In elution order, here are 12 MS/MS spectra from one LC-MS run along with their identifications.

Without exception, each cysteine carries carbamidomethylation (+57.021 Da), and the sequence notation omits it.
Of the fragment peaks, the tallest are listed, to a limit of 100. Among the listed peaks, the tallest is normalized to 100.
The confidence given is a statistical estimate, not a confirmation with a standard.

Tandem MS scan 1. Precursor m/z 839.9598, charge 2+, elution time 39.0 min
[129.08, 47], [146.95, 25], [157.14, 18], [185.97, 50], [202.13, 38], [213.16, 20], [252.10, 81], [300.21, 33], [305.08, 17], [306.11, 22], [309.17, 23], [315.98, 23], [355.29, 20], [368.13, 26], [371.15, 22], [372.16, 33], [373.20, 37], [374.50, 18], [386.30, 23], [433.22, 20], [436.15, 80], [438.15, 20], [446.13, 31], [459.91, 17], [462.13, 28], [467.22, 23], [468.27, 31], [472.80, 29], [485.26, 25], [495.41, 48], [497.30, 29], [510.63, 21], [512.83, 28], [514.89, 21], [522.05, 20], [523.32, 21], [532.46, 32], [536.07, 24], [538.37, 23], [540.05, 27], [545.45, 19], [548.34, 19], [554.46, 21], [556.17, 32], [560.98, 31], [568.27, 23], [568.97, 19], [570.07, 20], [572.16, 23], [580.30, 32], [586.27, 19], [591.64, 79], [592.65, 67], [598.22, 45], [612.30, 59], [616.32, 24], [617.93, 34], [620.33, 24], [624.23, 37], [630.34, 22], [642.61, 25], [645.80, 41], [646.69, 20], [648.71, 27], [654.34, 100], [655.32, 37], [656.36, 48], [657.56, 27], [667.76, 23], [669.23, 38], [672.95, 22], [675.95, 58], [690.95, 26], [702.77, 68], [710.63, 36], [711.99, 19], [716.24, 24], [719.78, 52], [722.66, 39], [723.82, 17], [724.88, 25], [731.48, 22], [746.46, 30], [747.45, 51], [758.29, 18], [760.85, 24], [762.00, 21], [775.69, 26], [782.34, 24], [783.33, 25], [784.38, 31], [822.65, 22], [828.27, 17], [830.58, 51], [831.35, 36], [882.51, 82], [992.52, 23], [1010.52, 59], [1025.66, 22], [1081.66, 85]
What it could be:
* GQGEIIAKVEPNGPAAK	99%
Precursor error: +0.0 ppm
Share of listed intensity explained: 26%
Peak labels:
654.34 → y7
1081.66 → y11
882.51 → y9
1010.52 → y10
747.45 → y15^2
185.97 → b2
129.08 → y1-18
598.22 → b6
669.23 → b7
655.32 → y7+i
372.16 → b4
580.30 → b6-18
368.13 → y4-18
485.26 → b5
783.33 → y8
146.95 → y1
992.52 → y10-18
467.22 → b5-18
386.30 → y4
1025.66 → b10

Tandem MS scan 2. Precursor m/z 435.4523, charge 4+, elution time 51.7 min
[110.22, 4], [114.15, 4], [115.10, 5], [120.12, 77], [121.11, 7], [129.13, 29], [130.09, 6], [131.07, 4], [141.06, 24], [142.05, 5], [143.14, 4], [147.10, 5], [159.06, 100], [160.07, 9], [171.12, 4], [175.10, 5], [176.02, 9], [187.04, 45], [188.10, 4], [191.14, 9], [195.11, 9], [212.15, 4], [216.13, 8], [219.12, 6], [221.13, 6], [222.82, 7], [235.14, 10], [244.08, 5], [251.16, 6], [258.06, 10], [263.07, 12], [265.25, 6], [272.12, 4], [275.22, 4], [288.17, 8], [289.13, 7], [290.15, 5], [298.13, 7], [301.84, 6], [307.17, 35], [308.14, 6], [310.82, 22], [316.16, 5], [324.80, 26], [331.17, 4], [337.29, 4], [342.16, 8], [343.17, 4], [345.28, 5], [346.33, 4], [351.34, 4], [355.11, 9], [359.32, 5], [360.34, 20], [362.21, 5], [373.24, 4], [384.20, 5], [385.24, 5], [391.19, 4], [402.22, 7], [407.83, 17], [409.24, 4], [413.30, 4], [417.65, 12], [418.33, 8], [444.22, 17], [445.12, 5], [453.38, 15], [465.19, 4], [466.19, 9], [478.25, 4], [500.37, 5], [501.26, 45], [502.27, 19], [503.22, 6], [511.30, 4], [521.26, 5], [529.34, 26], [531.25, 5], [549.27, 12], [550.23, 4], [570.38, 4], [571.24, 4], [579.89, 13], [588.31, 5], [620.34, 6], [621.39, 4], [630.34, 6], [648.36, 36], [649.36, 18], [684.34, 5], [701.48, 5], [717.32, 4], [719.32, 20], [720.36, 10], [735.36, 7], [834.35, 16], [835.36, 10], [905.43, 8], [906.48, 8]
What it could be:
* DAASKDFVADAFGHCK	99%
Precursor error: +1.2 ppm
Share of listed intensity explained: 51%
Peak labels:
159.06 → a2
120.12 → F immonium
501.26 → y4
187.04 → b2
648.36 → y5 or b13^2
307.17 → y2
129.13 → y1-18
324.80 → y5^2
719.32 → y6
360.34 → y6^2
502.27 → y4+i
444.22 → y3
834.35 → y7 or b8
453.38 → y8^2 or b9^2
417.65 → b8^2 or y7^2
720.36 → y6+i
258.06 → b3
905.43 → y8 or b9
735.36 → b7
445.12 → y3+i
588.31 → b6
147.10 → y1

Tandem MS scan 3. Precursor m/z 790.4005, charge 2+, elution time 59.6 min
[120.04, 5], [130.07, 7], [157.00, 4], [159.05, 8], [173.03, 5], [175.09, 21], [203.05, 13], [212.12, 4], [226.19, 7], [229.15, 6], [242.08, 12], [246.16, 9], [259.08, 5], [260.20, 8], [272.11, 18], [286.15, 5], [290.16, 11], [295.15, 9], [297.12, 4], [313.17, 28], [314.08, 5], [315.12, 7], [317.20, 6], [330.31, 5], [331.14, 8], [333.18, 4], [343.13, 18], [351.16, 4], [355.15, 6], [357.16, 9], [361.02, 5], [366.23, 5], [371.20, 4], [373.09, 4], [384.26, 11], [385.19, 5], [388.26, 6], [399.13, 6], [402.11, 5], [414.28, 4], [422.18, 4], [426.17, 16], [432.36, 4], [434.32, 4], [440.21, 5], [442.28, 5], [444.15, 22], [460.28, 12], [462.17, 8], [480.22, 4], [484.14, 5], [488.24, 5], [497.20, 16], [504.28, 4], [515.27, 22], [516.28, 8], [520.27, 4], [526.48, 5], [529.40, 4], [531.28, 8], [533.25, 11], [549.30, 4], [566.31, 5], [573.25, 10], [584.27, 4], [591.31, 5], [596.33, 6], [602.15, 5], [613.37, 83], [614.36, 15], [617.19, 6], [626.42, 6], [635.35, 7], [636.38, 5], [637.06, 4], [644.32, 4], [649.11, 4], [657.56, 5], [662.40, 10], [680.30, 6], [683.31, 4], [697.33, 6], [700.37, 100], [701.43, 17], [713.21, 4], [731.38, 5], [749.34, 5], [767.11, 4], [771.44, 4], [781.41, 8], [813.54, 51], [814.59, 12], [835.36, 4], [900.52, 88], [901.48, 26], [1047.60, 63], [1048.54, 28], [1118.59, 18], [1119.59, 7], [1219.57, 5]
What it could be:
* MASATAFSLSPQAAAR	99%
Precursor error: +2.5 ppm
Share of listed intensity explained: 63%
Peak labels:
700.37 → y7
900.52 → y9
613.37 → y6
1047.60 → y10
813.54 → y8
1048.54 → y10+i
901.48 → y9+i
515.27 → b6-18
444.15 → b5-18
175.09 → y1 or a2
272.11 → b3-18
343.13 → b4-18
1118.59 → y11
701.43 → y7+i
614.36 → y6+i
203.05 → b2
814.59 → y8+i
533.25 → b6
290.16 → b3
662.40 → b7-18
246.16 → y2
462.17 → b5
1119.59 → y11+i
317.20 → y3
388.26 → y4
596.33 → y6-17
229.15 → y2-17
680.30 → b7
120.04 → F immonium
749.34 → b8-18
1219.57 → y12
434.32 → a5
371.20 → y4-17
333.18 → a4

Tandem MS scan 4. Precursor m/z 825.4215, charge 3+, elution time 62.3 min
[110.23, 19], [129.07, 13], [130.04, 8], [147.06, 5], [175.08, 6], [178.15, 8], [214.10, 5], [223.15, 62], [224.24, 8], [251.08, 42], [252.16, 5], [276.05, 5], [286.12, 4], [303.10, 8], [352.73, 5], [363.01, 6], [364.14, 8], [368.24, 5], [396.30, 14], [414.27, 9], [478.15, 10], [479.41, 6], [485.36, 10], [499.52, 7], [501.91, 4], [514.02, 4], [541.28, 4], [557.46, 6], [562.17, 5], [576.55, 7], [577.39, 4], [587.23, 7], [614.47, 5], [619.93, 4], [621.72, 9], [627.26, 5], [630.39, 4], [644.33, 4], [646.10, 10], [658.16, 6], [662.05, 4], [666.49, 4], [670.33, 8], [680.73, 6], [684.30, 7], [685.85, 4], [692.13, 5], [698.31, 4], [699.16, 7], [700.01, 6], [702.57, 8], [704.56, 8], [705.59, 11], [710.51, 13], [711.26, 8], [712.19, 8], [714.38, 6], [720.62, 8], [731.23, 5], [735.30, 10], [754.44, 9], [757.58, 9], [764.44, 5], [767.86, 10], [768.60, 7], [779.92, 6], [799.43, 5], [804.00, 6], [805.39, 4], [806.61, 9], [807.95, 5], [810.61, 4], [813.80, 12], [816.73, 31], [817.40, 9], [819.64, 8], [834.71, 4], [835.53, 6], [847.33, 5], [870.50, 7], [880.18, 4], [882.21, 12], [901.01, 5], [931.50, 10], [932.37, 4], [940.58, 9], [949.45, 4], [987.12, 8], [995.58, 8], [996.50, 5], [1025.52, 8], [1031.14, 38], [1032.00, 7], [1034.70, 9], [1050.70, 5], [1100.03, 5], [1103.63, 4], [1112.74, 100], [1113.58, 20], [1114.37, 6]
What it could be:
* HIYAQVIDDEAGRTVASASTLEK	99%
Precursor error: -0.9 ppm
Share of listed intensity explained: 50%
Peak labels:
1112.74 → y21^2
223.15 → a2
251.08 → b2
1031.14 → y20^2
816.73 → y16-18^2
110.23 → H immonium
396.30 → b3-18
129.07 → y1-18
710.51 → y14^2
882.21 → y17^2
767.86 → y15^2
931.50 → y18^2
485.36 → b4
735.30 → y7 or b13^2
646.10 → y13^2
414.27 → b3
1034.70 → b20-18^2
940.58 → b8
806.61 → y8
621.72 → y18^3
995.58 → y19^2
870.50 → b16^2
147.06 → y1
630.39 → y6-18

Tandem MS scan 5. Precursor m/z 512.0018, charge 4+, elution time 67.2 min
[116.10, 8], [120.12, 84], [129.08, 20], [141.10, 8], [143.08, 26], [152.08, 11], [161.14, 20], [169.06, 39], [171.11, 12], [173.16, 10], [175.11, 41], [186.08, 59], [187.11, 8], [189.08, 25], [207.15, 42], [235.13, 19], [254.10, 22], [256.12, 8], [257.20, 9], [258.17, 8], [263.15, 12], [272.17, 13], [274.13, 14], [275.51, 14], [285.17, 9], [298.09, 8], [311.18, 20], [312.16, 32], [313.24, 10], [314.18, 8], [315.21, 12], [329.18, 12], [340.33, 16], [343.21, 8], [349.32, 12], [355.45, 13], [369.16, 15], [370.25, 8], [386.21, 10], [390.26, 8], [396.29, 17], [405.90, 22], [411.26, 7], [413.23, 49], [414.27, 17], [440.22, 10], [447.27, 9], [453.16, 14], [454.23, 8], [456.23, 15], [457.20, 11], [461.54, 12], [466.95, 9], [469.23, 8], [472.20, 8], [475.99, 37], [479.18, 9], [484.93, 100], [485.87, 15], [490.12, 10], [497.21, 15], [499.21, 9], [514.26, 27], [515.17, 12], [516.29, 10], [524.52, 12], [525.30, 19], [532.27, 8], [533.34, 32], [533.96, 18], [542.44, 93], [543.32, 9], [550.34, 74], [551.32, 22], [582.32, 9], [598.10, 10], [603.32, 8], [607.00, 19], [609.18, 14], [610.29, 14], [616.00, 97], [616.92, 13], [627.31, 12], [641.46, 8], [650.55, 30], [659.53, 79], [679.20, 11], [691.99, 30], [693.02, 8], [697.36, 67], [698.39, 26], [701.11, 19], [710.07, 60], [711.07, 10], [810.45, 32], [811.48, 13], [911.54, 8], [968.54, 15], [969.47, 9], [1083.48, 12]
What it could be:
* GQEAAGITSFDGTLFHTHR	99%
Precursor error: +0.9 ppm
Share of listed intensity explained: 60%
Peak labels:
484.93 → y8^2
616.00 → y10^2
542.44 → y9^2
120.12 → F immonium
659.53 → y11^2
550.34 → y4
697.36 → y5
710.07 → y12^2
186.08 → b2
413.23 → y3
207.15 → y3^2
175.11 → y1
169.06 → b2-17
312.16 → y2
810.45 → y6
514.26 → b6
698.39 → y5+i
405.90 → y6^2
551.32 → y4+i
414.27 → y3+i
369.16 → b4-17
968.54 → y8
497.21 → b6-17
610.29 → b7-17
811.48 → y6+i
315.21 → b3
349.32 → y5^2
1083.48 → y9
515.17 → b6+i
627.31 → b7
440.22 → b5-17 or y11^3
386.21 → b4
969.47 → y8+i
532.27 → y4-18
298.09 → b3-17
911.54 → y7
411.26 → y10^3

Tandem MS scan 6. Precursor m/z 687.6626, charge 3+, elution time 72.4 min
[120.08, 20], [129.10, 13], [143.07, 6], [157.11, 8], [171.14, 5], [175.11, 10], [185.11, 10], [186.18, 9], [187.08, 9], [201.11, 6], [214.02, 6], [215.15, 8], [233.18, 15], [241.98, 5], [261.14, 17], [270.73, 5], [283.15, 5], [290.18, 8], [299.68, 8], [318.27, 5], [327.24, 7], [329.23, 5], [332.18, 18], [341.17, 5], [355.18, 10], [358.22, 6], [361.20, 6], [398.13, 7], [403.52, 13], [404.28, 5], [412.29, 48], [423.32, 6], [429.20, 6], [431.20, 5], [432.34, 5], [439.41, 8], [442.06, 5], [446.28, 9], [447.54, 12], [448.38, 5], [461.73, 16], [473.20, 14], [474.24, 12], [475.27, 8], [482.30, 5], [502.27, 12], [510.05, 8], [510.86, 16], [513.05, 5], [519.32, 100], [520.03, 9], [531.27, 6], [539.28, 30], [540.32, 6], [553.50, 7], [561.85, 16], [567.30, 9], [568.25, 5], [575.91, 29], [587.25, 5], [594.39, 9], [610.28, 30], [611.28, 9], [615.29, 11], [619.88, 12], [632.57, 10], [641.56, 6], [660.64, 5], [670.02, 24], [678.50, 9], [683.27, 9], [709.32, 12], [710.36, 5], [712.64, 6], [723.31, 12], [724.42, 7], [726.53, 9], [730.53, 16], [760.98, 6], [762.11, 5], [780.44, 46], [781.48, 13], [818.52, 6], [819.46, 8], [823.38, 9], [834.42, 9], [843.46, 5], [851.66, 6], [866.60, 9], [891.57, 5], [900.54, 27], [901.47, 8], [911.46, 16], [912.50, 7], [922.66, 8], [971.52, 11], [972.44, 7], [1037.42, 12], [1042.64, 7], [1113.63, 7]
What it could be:
* HRTDAQNVDLMGLAGFCR	99%
Precursor error: -1.0 ppm
Share of listed intensity explained: 44%
Peak labels:
519.32 → b9^2
412.29 → b7^2
780.44 → y7
539.28 → y4
610.28 → y5
575.91 → b10^2
670.02 → b12^2
120.08 → F immonium
461.73 → b8^2
911.46 → y8
781.48 → y7+i
723.31 → y6
709.32 → b6
1037.42 → b9
619.88 → y11^2
355.18 → b6^2
175.11 → y1
611.28 → y5+i
726.53 → b13^2
823.38 → b7
157.11 → y1-18
912.50 → y8+i
724.42 → y6+i
540.32 → y4+i
710.36 → b6+i

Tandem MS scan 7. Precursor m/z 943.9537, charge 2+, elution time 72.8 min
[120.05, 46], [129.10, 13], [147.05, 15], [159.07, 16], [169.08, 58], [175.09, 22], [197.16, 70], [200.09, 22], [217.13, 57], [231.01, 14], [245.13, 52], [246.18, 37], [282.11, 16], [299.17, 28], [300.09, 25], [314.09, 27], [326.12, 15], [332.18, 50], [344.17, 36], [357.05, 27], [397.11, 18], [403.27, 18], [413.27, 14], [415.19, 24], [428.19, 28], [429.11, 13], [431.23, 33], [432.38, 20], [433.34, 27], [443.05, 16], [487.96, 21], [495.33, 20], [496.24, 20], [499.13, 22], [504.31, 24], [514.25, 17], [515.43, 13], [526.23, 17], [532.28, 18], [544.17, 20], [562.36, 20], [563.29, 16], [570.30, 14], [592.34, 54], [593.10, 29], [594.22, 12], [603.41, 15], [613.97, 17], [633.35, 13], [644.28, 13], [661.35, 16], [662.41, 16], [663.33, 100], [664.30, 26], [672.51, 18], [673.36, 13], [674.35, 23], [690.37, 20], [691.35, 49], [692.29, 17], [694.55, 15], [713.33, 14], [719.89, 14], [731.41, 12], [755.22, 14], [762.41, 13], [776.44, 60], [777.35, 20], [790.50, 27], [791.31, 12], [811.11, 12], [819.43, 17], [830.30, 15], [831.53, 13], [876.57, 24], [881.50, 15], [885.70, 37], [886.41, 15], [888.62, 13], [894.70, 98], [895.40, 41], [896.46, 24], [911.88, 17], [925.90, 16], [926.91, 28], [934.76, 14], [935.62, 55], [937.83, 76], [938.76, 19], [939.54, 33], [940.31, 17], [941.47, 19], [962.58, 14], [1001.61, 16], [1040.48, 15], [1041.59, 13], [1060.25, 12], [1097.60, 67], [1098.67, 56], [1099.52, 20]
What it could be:
* VPFSTEEGTYLACSVAR	99%
Precursor error: +2.6 ppm
Share of listed intensity explained: 41%
Peak labels:
663.33 → y6
894.70 → y16^2
197.16 → b2
1097.60 → y10
776.44 → y7
169.08 → a2
1098.67 → y10+i
592.34 → y5
120.05 → F immonium
246.18 → y2
344.17 → b3
431.23 → b4
939.54 → y8
790.50 → b7
664.30 → y6+i
504.31 → a5
175.09 → y1
777.35 → y7+i
532.28 → b5
403.27 → a4
514.25 → b5-18
613.97 → y11^2
661.35 → b6
1040.48 → y9
326.12 → b3-18
413.27 → b4-18
762.41 → a7
633.35 → a6
1041.59 → y9+i
791.31 → b7+i

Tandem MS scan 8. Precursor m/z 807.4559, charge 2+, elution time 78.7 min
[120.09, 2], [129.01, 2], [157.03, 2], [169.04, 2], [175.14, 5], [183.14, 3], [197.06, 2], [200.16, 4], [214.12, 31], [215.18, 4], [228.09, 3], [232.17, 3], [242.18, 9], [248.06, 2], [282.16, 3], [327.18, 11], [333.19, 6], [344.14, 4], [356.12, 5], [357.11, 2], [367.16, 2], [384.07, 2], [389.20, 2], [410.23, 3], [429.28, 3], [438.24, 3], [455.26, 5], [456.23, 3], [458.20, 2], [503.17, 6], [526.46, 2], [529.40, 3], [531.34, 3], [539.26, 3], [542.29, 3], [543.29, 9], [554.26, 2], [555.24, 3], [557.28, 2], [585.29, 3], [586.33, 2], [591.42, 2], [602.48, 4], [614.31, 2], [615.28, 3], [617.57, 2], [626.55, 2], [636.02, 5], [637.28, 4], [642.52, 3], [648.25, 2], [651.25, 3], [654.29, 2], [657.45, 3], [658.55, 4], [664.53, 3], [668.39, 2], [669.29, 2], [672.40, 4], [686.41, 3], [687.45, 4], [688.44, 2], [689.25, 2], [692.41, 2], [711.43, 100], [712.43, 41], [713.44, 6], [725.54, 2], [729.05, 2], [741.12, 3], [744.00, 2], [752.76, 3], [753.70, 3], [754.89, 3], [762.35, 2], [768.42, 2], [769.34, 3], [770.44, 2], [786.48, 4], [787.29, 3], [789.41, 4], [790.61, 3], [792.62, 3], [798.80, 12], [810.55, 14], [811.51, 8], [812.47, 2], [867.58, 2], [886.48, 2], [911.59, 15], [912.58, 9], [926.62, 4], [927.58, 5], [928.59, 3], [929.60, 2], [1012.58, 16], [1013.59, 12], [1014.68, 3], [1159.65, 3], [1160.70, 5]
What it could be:
* VNLQFTTVPAPITGR	99%
Precursor error: +2.2 ppm
Share of listed intensity explained: 60%
Peak labels:
711.43 → y7
712.43 → y7+i
214.12 → b2
1012.58 → y10
911.59 → y9
810.55 → y8
1013.59 → y10+i
798.80 → parent-18^2
327.18 → b3
543.29 → y5
912.58 → y9+i
811.51 → y8+i
333.19 → y3
455.26 → b4
175.14 → y1
786.48 → b7-18
585.29 → b5-17
1159.65 → y11
438.24 → b4-17
686.41 → b6-17
787.29 → b7-18+i
429.28 → y4-17
232.17 → y2
120.09 → F immonium
886.48 → b8-17
197.06 → b2-17
614.31 → y6

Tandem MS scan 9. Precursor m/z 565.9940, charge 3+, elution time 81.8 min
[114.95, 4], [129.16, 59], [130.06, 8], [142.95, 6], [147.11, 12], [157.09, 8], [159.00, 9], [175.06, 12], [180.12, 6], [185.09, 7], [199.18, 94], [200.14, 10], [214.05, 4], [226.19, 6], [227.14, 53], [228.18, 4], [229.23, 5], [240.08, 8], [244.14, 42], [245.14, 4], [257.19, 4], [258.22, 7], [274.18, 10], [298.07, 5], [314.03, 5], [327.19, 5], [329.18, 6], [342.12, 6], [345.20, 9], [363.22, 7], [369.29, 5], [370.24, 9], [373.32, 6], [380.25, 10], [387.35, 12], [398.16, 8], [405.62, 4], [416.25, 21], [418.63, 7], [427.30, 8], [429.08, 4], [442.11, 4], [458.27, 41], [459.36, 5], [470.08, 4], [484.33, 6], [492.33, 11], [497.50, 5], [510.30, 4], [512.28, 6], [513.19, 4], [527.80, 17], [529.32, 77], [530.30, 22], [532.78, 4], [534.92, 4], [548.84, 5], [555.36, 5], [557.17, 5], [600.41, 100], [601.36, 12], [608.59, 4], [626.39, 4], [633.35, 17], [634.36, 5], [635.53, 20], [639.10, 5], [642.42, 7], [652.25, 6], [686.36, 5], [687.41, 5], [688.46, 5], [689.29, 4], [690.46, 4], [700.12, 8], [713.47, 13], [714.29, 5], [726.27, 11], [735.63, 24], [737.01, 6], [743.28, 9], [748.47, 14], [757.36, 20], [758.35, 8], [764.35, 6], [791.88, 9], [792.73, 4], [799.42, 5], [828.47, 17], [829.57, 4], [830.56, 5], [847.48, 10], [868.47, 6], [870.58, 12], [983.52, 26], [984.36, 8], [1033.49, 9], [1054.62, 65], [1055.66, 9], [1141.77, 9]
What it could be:
* LLAEKSPEDIAAALVR	99%
Precursor error: +2.1 ppm
Share of listed intensity explained: 58%
Peak labels:
600.41 → y6
199.18 → a2
529.32 → y5
1054.62 → y10
227.14 → b2
458.27 → y4
983.52 → b9
735.63 → y14^2
530.30 → y5+i
635.53 → y12^2
828.47 → y8
527.80 → y10^2
713.47 → y7
387.35 → y3
601.36 → y6+i
175.06 → y1
492.33 → b9^2
274.18 → y2
1055.66 → y10+i
370.24 → y3-17 or b7^2
791.88 → y15^2
700.12 → y13^2
157.09 → y1-18
984.36 → b9+i
427.30 → b4
642.42 → b6
868.47 → b8
512.28 → y5-17
459.36 → y4+i
548.84 → b10^2
714.29 → y7+i
369.29 → y3-18
555.36 → b5
257.19 → y2-17
829.57 → y8+i

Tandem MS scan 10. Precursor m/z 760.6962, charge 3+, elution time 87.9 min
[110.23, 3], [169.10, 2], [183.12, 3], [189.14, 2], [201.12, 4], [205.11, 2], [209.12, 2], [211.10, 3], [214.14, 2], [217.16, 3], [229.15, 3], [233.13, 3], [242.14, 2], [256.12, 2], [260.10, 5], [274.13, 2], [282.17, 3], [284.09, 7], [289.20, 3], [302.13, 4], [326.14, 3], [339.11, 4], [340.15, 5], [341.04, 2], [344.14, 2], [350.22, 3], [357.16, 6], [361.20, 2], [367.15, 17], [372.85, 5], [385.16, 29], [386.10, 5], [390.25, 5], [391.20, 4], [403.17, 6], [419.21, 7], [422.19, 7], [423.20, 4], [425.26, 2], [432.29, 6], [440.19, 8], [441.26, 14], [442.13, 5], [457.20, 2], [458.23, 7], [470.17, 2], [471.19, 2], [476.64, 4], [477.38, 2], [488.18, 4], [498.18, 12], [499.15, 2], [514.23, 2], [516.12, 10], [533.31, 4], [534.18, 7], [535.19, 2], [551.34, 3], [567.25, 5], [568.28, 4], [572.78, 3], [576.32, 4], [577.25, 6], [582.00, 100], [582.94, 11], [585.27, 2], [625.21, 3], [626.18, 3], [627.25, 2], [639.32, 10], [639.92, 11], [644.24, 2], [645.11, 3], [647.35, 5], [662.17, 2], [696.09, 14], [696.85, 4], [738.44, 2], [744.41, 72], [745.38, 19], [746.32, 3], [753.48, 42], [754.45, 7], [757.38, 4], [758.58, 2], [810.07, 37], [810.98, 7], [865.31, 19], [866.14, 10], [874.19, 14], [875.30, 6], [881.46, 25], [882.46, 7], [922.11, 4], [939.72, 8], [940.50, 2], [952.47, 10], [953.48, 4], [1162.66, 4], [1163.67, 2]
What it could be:
* EGDTMQLDIDPLAHPAWTGGR	99%
Precursor error: +1.2 ppm
Share of listed intensity explained: 64%
Peak labels:
582.00 → y11^2
744.41 → y7
753.48 → y14^2
810.07 → y15^2
385.16 → b4-18
881.46 → y8
745.38 → y7+i
865.31 → y16-18^2 or y16-17^2
874.19 → y16^2
696.09 → y13^2
441.26 → y8^2
952.47 → y9
639.32 → y12^2
516.12 → b5-18
939.72 → y17^2
882.46 → y8+i
534.18 → b5
403.17 → b4
390.25 → y4
647.35 → y6
386.10 → b4-18+i
302.13 → b3
1162.66 → y11
576.32 → y5
533.31 → y10^2
953.48 → y9+i
757.38 → b7-18
289.20 → y3
110.23 → H immonium
662.17 → b6
274.13 → a3
169.10 → b2-18
1163.67 → y11+i
535.19 → b5+i

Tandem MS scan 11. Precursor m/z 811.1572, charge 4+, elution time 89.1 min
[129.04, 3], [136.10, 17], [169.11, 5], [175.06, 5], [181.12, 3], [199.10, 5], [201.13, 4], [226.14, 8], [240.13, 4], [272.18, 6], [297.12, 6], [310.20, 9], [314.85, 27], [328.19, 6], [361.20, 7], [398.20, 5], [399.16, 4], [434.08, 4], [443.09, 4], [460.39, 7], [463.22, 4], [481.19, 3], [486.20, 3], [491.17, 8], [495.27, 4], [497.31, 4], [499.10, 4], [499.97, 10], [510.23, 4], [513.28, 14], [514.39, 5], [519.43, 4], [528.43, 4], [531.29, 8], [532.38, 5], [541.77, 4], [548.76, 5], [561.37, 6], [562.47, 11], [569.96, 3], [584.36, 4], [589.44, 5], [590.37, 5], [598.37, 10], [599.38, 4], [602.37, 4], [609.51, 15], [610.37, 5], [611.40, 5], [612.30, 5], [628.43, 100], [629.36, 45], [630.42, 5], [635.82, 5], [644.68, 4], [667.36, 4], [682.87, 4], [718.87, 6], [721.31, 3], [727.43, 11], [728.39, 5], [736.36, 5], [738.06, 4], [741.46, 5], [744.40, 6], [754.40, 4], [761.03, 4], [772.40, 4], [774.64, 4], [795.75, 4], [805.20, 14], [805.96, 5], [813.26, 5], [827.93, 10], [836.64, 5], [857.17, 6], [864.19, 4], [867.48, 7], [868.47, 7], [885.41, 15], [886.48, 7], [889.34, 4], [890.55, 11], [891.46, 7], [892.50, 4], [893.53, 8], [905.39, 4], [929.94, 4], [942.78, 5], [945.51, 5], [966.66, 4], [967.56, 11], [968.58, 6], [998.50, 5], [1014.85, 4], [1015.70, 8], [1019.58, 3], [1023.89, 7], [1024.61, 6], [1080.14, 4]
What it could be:
* MHETVSSLLGSAPQATDVEAPTEYVPAVSVR	99%
Precursor error: +0.8 ppm
Share of listed intensity explained: 47%
Peak labels:
628.43 → y6
629.36 → y6+i
314.85 → y6^2
136.10 → Y immonium
885.41 → b8
609.51 → y11^2
513.28 → y5-18
727.43 → y7
890.55 → y8
598.37 → b5
499.97 → b9^2
531.29 → y5
886.48 → b8+i
891.46 → y8+i
460.39 → y4
361.20 → y3
398.20 → b3
998.50 → b9
175.06 → y1
728.39 → y7+i
772.40 → b7
599.38 → b5+i
481.19 → b4-18
1019.58 → y9

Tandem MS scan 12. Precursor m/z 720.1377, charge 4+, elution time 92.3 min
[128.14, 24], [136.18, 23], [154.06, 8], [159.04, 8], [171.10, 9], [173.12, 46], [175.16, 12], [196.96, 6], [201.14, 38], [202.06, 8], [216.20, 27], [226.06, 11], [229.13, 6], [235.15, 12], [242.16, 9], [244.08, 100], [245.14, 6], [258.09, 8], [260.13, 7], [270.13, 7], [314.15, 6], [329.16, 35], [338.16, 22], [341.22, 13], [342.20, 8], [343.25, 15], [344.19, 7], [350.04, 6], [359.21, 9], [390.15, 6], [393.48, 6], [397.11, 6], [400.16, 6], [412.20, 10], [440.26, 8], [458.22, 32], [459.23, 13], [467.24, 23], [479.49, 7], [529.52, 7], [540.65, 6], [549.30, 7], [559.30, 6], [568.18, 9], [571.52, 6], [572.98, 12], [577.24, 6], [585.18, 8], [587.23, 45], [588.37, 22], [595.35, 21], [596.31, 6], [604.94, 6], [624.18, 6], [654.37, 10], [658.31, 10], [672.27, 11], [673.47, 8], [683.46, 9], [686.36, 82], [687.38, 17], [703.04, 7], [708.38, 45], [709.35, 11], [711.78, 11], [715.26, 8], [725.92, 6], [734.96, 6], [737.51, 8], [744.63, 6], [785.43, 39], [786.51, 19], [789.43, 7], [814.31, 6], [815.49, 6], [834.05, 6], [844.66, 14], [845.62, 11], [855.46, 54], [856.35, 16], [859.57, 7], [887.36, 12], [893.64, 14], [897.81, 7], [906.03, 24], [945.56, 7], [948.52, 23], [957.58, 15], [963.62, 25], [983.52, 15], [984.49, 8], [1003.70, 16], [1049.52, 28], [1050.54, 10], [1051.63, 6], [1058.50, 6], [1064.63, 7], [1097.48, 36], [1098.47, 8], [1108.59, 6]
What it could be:
* VTSAVAELTPDKKDFIITYVVEEGPR	99%
Precursor error: +1.6 ppm
Share of listed intensity explained: 37%
Peak labels:
686.36 → y6
173.12 → a2
587.23 → y5
785.43 → y7
201.14 → b2
329.16 → y3
458.22 → y4 or b5
1049.52 → y9
906.03 → b17-18^2
948.52 → y8
136.18 → Y immonium
588.37 → y5+i
786.51 → y7+i
687.38 → y6+i
1003.70 → y17^2
341.22 → b4-18
175.16 → y1
1050.54 → y9+i
658.31 → b7
359.21 → b4
260.13 → a3
270.13 → b3-18

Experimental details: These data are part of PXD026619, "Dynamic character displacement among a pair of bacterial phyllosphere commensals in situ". Organisms in this study: Rhizobium sp. Leaf68 and Sphingomonas sp. Leaf257. Enzyme: trypsin. The instrument was Orbitrap Fusion, and the fragmentation method was HCD. The fragment scans are low resolution (about ±0.5 m/z).